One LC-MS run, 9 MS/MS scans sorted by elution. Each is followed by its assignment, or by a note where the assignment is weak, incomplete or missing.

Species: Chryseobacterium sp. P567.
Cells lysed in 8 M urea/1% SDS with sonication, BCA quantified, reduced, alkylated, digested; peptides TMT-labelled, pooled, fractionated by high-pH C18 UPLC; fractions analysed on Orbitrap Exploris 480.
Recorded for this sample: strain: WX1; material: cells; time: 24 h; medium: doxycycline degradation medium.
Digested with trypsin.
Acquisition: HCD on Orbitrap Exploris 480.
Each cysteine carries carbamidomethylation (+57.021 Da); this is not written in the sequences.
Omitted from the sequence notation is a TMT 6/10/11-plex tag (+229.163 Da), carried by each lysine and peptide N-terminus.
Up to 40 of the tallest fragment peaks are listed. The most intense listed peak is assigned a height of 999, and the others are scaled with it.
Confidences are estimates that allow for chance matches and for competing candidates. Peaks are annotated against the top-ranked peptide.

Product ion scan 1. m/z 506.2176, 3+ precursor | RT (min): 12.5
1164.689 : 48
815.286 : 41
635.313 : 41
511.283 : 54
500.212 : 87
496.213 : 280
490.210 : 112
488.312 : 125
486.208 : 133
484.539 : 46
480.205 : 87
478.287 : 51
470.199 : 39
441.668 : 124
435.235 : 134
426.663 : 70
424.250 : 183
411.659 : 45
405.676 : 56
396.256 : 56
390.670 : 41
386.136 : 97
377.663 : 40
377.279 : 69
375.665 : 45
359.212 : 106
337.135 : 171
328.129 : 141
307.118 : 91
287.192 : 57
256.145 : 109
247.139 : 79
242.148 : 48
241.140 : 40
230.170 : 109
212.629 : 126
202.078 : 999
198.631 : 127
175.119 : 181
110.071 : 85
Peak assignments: 175.119 (y1), 435.235 (y3), 635.313 (y5), 287.192 (b1), 424.250 (b2), 212.629 (b2^2), 511.283 (b3), 256.145 (b3^2), 441.668 (b6^2), 386.136 (y6-NH3^2), 247.139 (b3-H2O^2), 396.256 (a2), 500.212 (precursor-H2O^3), 110.071 (imm H), 230.170 (tag ion)
Peptide: GHSMSDAEPYR, carrying a calcium ion in place of two protons (+37.947 Da) at an undetermined site
Probability correct: 0.90

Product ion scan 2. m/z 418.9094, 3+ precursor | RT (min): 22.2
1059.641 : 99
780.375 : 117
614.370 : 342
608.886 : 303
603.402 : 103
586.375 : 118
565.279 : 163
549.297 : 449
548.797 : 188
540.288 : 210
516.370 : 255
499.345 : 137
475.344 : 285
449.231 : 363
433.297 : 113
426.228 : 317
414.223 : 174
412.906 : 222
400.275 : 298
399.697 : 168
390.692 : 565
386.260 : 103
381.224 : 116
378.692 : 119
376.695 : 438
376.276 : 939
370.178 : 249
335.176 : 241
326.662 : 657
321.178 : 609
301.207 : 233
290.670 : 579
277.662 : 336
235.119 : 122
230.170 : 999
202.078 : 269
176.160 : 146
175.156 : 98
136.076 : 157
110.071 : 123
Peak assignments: 376.276 (y1), 475.344 (y2), 603.402 (y3), 378.692 (y4^2), 301.207 (b1), 400.275 (b2), 499.345 (b3), 780.375 (b5), 586.375 (y3-NH3), 370.178 (y4-NH3^2), 412.906 (precursor-H2O^3), 230.170 (tag ion)
Peptide: AVVDQVK, carrying a calcium ion in place of two protons (+37.947 Da) at an undetermined site
Probability correct: 0.90

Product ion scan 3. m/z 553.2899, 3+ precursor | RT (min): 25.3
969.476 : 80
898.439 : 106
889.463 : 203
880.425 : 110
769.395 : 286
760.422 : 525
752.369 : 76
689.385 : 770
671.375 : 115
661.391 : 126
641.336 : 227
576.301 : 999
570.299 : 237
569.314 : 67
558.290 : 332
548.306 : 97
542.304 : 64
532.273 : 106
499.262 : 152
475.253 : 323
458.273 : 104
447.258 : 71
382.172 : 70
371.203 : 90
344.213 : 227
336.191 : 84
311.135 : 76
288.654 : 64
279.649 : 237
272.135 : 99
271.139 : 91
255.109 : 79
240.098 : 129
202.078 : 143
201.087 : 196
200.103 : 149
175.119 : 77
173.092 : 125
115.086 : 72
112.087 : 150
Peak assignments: 175.119 (y1), 272.135 (y2), 371.203 (y3), 499.262 (y4), 570.299 (y5), 641.336 (y6), 769.395 (y7), 898.439 (y8), 969.476 (y9), 344.213 (b1), 475.253 (b2), 576.301 (b3), 689.385 (b4), 760.422 (b5), 889.463 (b6), 255.109 (y2-NH3), 752.369 (y7-NH3), 880.425 (y8-H2O), 558.290 (b3-H2O), 671.375 (b4-H2O), 447.258 (a2), 548.306 (a3), 661.391 (a4), 173.092 (internal AE-CO), 200.103 (internal QA), 201.087 (internal AE), 271.139 (internal QAA), 112.087 (imm R-NH3)
Peptide: NMTIAEQAAQVN(-nh3)R
Probability correct: 0.75
Close rivals: none of these (prob. 0.25)

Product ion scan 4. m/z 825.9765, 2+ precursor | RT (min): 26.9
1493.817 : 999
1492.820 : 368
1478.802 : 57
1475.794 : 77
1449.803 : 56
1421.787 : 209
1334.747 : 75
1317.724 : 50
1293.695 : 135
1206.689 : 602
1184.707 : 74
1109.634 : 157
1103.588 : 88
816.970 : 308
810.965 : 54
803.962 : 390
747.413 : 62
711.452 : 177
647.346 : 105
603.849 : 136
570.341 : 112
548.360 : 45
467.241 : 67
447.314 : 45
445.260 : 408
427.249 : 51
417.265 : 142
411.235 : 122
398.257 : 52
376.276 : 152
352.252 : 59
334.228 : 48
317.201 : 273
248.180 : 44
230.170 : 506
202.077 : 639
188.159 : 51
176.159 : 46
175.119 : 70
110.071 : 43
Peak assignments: 376.276 (y1), 447.314 (y2), 548.360 (y3), 1109.634 (y8), 1206.689 (y9), 603.849 (y9^2), 1334.747 (y10), 317.201 (b1), 445.260 (b2), 1103.588 (b8), 1317.724 (y10-NH3), 427.249 (b2-H2O), 417.265 (a2), 816.970 (precursor-H2O^2), 230.170 (tag ion)
Peptide: SQPPVTIETAK with a sodium ion in place of a proton (+21.982 Da); the site is not settled
Probability correct: 0.90
From protein: C-type cytochrome (EU348_13255, A0A411DP69) | Residues: 169-179

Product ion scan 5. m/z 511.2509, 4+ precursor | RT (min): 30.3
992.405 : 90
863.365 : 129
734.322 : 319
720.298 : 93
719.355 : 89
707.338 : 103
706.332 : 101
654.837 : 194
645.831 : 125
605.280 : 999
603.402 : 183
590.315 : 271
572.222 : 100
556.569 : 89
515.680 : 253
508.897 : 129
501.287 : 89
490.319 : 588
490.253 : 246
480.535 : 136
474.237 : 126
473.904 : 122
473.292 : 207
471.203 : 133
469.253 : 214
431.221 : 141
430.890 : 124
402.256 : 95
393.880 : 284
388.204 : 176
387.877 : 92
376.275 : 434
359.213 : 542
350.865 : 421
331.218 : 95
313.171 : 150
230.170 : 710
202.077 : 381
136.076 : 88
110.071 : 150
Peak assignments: -
Peptide: unassigned

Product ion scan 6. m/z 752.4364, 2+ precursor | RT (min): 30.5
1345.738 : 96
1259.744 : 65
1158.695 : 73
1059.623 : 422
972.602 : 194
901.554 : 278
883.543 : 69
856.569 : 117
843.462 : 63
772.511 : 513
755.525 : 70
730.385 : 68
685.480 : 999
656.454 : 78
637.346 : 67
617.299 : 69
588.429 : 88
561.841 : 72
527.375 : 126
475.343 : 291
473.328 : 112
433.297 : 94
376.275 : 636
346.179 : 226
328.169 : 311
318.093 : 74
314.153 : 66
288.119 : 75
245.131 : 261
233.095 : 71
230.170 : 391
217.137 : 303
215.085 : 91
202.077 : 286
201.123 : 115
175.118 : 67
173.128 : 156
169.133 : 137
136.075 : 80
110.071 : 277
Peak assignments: 376.275 (y1), 433.297 (y2), 617.299 (b3), 730.385 (b4), 843.462 (b5), 230.170 (tag ion)
Peptide: EEEIIEVGK
Probability correct: 0.75
Close rivals: none of these (prob. 0.25)

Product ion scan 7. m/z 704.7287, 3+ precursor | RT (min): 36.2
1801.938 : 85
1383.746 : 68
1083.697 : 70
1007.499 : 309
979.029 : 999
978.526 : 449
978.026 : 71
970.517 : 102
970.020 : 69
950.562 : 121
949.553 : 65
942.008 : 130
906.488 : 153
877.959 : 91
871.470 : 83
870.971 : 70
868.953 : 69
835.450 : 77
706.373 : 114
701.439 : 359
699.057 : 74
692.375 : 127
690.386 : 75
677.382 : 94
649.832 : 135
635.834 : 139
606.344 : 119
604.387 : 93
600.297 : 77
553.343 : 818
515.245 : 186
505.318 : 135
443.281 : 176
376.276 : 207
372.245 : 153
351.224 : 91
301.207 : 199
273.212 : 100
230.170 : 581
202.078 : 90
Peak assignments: 376.276 (y1), 505.318 (y2), 604.387 (y3), 701.439 (y4), 351.224 (y4^2), 1083.697 (y8), 835.450 (y13^2), 870.971 (y14^2), 906.488 (y15^2), 301.207 (b1), 372.245 (b2), 443.281 (b3), 606.344 (b4), 677.382 (b5), 273.212 (a1), 699.057 (precursor-NH3^3), 230.170 (tag ion), 871.470 (y14^2 isotope)
Peptide: AAAYANTDLGVLPVEK with a sodium ion in place of a proton (+21.982 Da); the site is not settled
Probability correct: 0.90
From protein: Fumarate hydratase class II (fumC, A0A411DP64) | Residues: 54-69

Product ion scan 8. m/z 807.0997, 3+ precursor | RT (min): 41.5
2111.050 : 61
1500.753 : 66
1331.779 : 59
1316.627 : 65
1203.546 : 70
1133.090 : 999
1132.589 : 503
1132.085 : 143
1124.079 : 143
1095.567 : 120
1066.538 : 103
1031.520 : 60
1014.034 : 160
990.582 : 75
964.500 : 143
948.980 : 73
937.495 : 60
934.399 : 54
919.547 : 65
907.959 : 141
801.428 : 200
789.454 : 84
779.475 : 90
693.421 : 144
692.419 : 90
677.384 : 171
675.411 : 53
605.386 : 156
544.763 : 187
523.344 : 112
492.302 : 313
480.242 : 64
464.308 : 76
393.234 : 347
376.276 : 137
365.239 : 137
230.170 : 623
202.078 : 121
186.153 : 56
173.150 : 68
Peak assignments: 376.276 (y1), 523.344 (y2), 937.495 (y6), 544.763 (y7^2), 1203.546 (y8), 1316.627 (y9), 1500.753 (y11), 907.959 (y14^2), 964.500 (y15^2), 1014.034 (y16^2), 393.234 (b1), 492.302 (b2), 605.386 (b3), 692.419 (b4), 919.547 (b6), 990.582 (b7), 1331.779 (b10), 365.239 (a1), 464.308 (a2), 801.428 (precursor-NH3^3), 230.170 (tag ion)
Peptide: YVISNIALIDENGNEFK with a sodium ion in place of a proton (+21.982 Da) (unlocalised)
Probability correct: 0.90
From protein: Copper-binding protein MbnP-like domain-containing protein (EU348_12590, A0A411DNM6) | Residues: 75-91

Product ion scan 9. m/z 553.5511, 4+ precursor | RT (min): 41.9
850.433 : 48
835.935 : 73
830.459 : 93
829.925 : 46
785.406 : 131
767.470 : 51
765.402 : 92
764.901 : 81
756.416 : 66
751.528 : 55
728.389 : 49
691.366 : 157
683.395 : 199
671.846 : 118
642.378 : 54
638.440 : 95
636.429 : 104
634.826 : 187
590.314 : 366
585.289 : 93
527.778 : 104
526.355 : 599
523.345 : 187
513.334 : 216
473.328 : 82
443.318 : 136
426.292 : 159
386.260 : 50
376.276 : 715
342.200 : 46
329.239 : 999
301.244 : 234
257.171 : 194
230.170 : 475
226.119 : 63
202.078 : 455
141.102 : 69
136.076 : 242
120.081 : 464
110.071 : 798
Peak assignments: 376.276 (y1), 513.334 (y2), 257.171 (y2^2), 642.378 (y3), 756.416 (y4), 585.289 (y7^2), 634.826 (y8^2), 691.366 (y9^2), 764.901 (y10^2), 329.239 (b1), 426.292 (b2), 683.395 (b4), 830.459 (b5), 301.244 (a1), 526.355 (a3), 226.119 (internal PQ), 110.071 (imm H), 120.081 (imm F), 136.076 (imm Y), 230.170 (tag ion), 765.402 (y10^2 isotope)
Peptide: VPQEFLVDYINEHK + a sodium ion in place of a proton (+21.982 Da) (site open)
Probability correct: 0.90